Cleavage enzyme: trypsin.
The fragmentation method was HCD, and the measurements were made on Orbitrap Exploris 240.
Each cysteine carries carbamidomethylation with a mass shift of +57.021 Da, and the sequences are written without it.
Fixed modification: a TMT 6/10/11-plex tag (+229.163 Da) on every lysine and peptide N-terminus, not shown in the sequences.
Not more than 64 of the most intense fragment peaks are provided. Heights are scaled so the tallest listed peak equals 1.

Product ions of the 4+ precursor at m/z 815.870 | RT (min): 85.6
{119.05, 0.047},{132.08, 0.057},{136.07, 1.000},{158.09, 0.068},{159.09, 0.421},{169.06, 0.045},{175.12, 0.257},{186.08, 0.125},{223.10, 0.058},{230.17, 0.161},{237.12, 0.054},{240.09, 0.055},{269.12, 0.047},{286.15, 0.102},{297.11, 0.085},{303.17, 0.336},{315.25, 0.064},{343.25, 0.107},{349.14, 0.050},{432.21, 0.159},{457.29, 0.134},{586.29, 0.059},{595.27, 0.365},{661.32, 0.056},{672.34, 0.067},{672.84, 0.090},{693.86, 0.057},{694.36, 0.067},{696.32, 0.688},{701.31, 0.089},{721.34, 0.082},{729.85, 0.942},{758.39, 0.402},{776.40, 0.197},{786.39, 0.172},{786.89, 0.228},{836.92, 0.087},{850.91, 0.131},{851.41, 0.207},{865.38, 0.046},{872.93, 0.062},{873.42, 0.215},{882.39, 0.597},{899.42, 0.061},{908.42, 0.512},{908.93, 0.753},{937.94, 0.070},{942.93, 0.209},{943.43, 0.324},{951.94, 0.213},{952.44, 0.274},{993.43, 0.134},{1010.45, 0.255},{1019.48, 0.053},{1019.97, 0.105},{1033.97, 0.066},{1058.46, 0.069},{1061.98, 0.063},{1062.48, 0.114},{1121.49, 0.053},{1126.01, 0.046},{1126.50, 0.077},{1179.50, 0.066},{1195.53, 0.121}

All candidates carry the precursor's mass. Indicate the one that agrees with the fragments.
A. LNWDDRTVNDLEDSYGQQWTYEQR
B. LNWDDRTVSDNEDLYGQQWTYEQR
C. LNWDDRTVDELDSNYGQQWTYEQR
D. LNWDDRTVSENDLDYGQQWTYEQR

Answer: A

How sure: confident
Peak annotations:
m/z 136.07: Y immonium
m/z 729.85: b10++
m/z 908.93: b13++ M+1
m/z 696.32: y5
m/z 882.39: y6
m/z 908.42: b13++
m/z 159.09: W immonium
m/z 758.39: b4
m/z 595.27: y4
m/z 303.17: y2
m/z 943.43: b14-NH3++
m/z 952.44: b14++ M+1
m/z 175.12: y1
m/z 1010.45: y7
m/z 786.89: b11++ M+1
m/z 873.42: b5
m/z 951.94: b14++
m/z 942.93: b14-H2O++
m/z 851.41: b12++ M+1
m/z 786.39: b11++
m/z 230.17: tag ion
m/z 432.21: y3
m/z 457.29: b2
m/z 993.43: y7-NH3
m/z 850.91: b12++
m/z 186.08: int(GQ)
m/z 1195.53: y9
m/z 1062.48: b16++ M+1
m/z 343.25: b1
m/z 286.15: y2-NH3
m/z 672.84: b9++ M+1
m/z 721.34: b10-NH3++
m/z 158.09: y1-NH3
m/z 672.34: b9++
m/z 315.25: a1
m/z 1061.98: b16++
m/z 899.42: b13-H2O++
m/z 1121.49: y8-NH3
m/z 349.14: int(YGQ)
m/z 1126.01: b17++